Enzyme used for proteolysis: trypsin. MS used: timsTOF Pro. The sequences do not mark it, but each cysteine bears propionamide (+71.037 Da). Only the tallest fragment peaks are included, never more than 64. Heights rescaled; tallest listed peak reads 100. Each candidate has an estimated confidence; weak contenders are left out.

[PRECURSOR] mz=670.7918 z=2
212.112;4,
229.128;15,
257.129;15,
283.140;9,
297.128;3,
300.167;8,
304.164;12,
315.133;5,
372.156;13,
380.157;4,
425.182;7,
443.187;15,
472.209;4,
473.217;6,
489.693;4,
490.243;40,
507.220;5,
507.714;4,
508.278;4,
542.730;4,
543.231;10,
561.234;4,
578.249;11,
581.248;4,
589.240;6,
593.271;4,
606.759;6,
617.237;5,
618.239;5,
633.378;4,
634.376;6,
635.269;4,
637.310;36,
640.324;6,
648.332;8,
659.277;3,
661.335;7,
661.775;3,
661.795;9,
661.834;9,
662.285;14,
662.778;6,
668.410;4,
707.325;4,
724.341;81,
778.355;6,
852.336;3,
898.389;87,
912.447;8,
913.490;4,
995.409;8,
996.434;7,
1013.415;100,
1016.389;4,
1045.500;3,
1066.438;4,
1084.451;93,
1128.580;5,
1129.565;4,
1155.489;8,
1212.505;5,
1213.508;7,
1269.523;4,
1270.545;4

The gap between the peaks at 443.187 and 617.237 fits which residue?
The match is cysteine (C) with propionamide: gap 174.050, residue mass 174.046.

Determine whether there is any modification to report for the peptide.
None to report.

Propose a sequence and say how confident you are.
AGGAADCSFWER (prob. 99%)

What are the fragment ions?
| m/z | ion |
|---|---|
| 304.164 | y2 |
| 315.133 | int. GAAD |
| 425.182 | b6-18 |
| 443.187 | b6 |
| 473.217 | y3-17 |
| 490.243 | y3 |
| 542.730 | y8^2+ |
| 578.249 | y9^2+ |
| 589.240 | a7 |
| 606.759 | y10^2+ |
| 617.237 | b7 |
| 635.269 | y11^2+ |
| 637.310 | y4 |
| 724.341 | y5 |
| 898.389 | y6 |
| 995.409 | y7-18 |
| 1013.415 | y7 |
| 1066.438 | y8-18 |
| 1084.451 | y8 |
| 1155.489 | y9 |
| 1212.505 | y10 |
| 1213.508 | y10 isotope |
| 1269.523 | y11 |

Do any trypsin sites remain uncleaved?
Zero missed sites.

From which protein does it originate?
Proteasome subunit beta type-5 (PSMB5, P28074), residues 105 to 116.

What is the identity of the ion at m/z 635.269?
The m/z 635.269 peak is y11^2+, meaning the last 11 residues (GGAADCSFWER), charge 2+.